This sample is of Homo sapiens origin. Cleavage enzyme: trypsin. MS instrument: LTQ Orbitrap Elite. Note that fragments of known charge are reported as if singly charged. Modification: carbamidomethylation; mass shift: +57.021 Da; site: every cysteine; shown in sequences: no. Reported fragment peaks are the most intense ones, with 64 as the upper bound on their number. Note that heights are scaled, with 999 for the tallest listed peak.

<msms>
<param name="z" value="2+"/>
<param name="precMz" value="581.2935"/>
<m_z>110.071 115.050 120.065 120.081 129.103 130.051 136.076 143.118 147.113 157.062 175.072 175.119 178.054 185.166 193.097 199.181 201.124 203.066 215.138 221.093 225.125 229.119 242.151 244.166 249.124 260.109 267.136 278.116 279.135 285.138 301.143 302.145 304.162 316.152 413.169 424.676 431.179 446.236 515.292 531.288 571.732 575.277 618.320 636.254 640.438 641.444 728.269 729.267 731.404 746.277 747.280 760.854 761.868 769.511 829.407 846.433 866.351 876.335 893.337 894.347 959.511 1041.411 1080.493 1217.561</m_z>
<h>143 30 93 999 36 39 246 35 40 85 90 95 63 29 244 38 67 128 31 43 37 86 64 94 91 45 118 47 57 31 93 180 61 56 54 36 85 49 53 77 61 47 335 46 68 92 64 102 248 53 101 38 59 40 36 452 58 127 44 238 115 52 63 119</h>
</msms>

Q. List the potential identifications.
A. SDIDLSNLER (99%)

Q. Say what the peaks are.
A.
175.12 → y(1)
304.16 → y(2)
531.29 → y(4)
618.32 → y(5)
731.40 → y(6)
846.43 → y(7)
959.51 → y(8)
203.07 → b(2)
316.15 → b(3)
431.18 → b(4)
829.41 → y(7)-NH3
413.17 → b(4)-H2O
175.07 → a(2)

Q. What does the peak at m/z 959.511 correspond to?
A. Ion y(8) is the peak at m/z 959.511: the last 8 residues (IDLSNLER), charge 1+.

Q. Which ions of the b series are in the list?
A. b2, b3 and b4.

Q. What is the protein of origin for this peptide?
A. Large ribosomal subunit protein mL38 (MRPL38, Q96DV4), residues 38 to 47.

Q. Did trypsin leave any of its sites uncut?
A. The peptide contains none.